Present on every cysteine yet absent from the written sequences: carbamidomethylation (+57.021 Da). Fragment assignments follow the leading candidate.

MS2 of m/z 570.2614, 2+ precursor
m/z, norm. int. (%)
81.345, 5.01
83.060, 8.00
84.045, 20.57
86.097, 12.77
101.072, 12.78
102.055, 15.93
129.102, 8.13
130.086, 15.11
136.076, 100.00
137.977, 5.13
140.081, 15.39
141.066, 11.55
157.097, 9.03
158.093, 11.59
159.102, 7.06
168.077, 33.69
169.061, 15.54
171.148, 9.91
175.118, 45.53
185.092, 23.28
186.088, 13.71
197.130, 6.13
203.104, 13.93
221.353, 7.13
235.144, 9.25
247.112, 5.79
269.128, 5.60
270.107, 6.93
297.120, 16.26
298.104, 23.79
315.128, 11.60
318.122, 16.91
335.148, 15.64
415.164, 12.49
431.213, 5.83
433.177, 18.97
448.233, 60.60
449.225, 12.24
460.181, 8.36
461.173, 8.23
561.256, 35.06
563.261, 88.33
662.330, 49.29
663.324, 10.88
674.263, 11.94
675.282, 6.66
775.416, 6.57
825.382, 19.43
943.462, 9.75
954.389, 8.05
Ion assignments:
mz,ion
136.076,immonium Y
563.261,y4+
448.233,y3+
662.330,y5+
175.118,y1+
561.256,precursor-H2O++
168.077,b2-H2O+
298.104,b3-NH3+
84.045,immonium E-H2O
825.382,y6+
318.122,y2-NH3+
297.120,b3-H2O+
102.055,immonium E
335.148,y2+
169.061,b2-NH3+
186.088,b2+
101.072,a1+
86.097,immonium L/I
315.128,b3+
158.093,a2+
460.181,b4-H2O+
461.173,b4-NH3+
431.213,y3-NH3+
Call: QGEYVDLCR
Probability: 99%
Modified residues: only the fixed ones | Molecular formula: C47H74N14O17S | Calculated monoisotopic mass: 1138.5077 Da | Matched intensity: 70% | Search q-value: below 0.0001 | Protein match: Threonine--tRNA ligase (thrS, Q04JD7) | Protein's organism: Streptococcus pneumoniae | Observed mass: 1138.508 Da | Order taken from the database: Q1-G2

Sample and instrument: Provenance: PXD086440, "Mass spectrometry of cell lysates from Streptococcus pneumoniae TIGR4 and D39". The study's record names Streptococcus pneumoniae TIGR4 and Streptococcus pneumoniae D39. Experimental condition: strain: D39; genotype: wild type; material: cell lysate; extract: size-exclusion fractions 4-5, >10 kDa, SDS-PAGE band. Digested with trypsin. Instrument = Q Exactive HF.